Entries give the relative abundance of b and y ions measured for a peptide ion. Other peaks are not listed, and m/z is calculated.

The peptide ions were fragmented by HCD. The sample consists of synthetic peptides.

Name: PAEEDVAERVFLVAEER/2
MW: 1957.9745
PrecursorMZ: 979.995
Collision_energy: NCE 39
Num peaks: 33
169.0972 45 b2+
175.1190 100 y1+
298.1397 34 b3+
304.1616 95 y2+
427.1823 23 b4+
433.2041 5 y3+
499.2329 8 b9++
504.2412 15 y4+
542.2093 50 b5+
548.7671 15 b10++
559.8195 18 y9++
603.3097 16 y5+
622.3013 10 b11++
641.2777 8 b6+
659.8593 8 y11++
678.8433 3 b12++
709.3936 66 y12++
712.3148 7 b7+
716.3937 14 y6+
763.8961 2 b14++
766.9070 12 y13++
831.4283 14 y14++
841.3574 4 b8+
863.4622 28 y7+
931.4681 3 y16++
962.5306 28 y8+
997.4585 11 b9+
1247.6743 2 y10+
1356.6794 8 b12+
1455.7478 7 b13+
1526.7849 4 b14+
1655.8275 12 b15+
1784.8701 4 b16+

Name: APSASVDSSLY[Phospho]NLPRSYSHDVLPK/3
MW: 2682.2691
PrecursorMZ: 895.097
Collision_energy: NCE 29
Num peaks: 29
147.1128 7 y1+
169.0972 27 b2+
244.1656 100 y2+
256.1292 28 b3+
327.1663 25 b4+
357.2496 19 y3+
414.1983 16 b5+
456.3181 19 y4+
513.2667 8 b6+
571.3450 3 y5+
628.2937 15 b7+
649.8462 11 y11++
708.4039 2 y6+
715.3257 4 b8+
763.4097 2 y13++
795.4359 2 y7+
884.9246 7 y14++
941.4666 9 y15++
984.9826 16 y16++
1028.4987 36 y17++
1086.0121 72 y18++
1114.4865 12 b20++
1135.5463 34 y19++
1164.0206 12 b21++
1179.0623 51 y20++
1214.5808 23 y21++
1220.5626 27 b22++
1258.0969 43 y22++
1298.6852 7 y11+

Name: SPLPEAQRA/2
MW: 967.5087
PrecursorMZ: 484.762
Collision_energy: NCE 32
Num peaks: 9
185.0921 24 b2+
298.1761 8 b3+
336.1772 24 y6++
374.2146 2 y3+
392.7192 2 y7++
445.2518 8 y4+
574.2944 8 y5+
671.3471 100 y6+
784.4312 14 y7+

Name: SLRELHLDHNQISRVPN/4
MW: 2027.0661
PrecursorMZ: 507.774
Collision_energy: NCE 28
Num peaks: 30
133.0608 14 y1+
230.1135 20 y2+
343.2032 5 y6++
367.8648 2 b9+++
368.7086 18 b6++
405.8792 25 b10+++
407.2325 2 y7++
425.2507 2 b7++
448.5653 95 b11+++
464.2540 5 y8++
482.7642 9 b8++
485.2831 7 y4+
486.2671 27 b4+
514.9427 14 y13+++
515.2707 9 b13+++
532.7834 5 y9++
551.2936 41 b9++
567.3044 18 b14+++
572.3151 100 y5+
590.2969 7 y10++
599.3511 9 b5+
600.3272 20 b15+++
608.3151 39 b10++
646.8389 16 y11++
672.3444 34 b11++
685.3992 45 y6+
715.3684 5 y12++
736.4100 2 b6+
813.4577 7 y7+
964.5211 5 b8+

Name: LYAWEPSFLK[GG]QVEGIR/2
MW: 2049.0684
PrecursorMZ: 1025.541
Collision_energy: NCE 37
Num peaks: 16
175.1190 8 y1+
277.1547 26 b2+
345.2245 16 y3+
348.1918 21 b3+
474.2671 6 y4+
573.3355 5 y5+
694.3882 5 y11++
701.3940 12 y6+
943.5320 21 y7+
1056.6160 19 y8+
1203.6844 6 y9+
1290.7164 13 y10+
1387.7692 100 y11+
1516.8118 19 y12+
1702.8911 6 y13+
1773.9282 5 y14+

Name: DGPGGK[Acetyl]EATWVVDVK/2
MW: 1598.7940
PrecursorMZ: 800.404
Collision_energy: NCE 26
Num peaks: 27
147.1128 7 y1+
246.1812 17 y2+
270.1085 2 b3+
327.1299 6 b4+
361.2082 21 y3+
384.1514 6 b5+
460.2766 19 y4+
554.2569 13 b6+
559.3450 10 y5+
608.8323 2 y10++
683.2995 7 b7+
714.3801 100 y13++
742.8908 14 y14++
745.4243 12 y6+
754.3366 5 b8+
846.4720 14 y7+
855.3843 5 b9+
917.5091 27 y8+
1041.4636 6 b10+
1046.5516 37 y9+
1140.5320 6 b11+
1216.6572 13 y10+
1239.6005 5 b12+
1273.6787 14 y11+
1330.7002 10 y12+
1354.6273 3 b13+
1453.6958 1 b14+

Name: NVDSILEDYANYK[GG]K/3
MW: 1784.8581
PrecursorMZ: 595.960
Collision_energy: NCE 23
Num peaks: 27
147.1128 4 y1+
214.1186 22 b2+
329.1456 3 b3+
333.6821 1 y4++
369.2007 2 y5++
389.2507 3 y2+
416.1776 2 b4+
450.7323 3 y6++
508.2458 3 y7++
529.2617 4 b5+
552.3140 5 y3+
572.7671 5 y8++
629.3091 20 y9++
642.3457 3 b6+
666.3569 14 y4+
685.8512 6 y10++
729.3672 12 y11++
737.3940 15 y5+
771.3883 2 b7+
786.8807 100 y12++
836.4149 8 y13++
886.4153 7 b8+
900.4574 6 y6+
1015.4843 9 y7+
1049.4786 1 b9+
1144.5270 9 y8+
1257.6110 5 y9+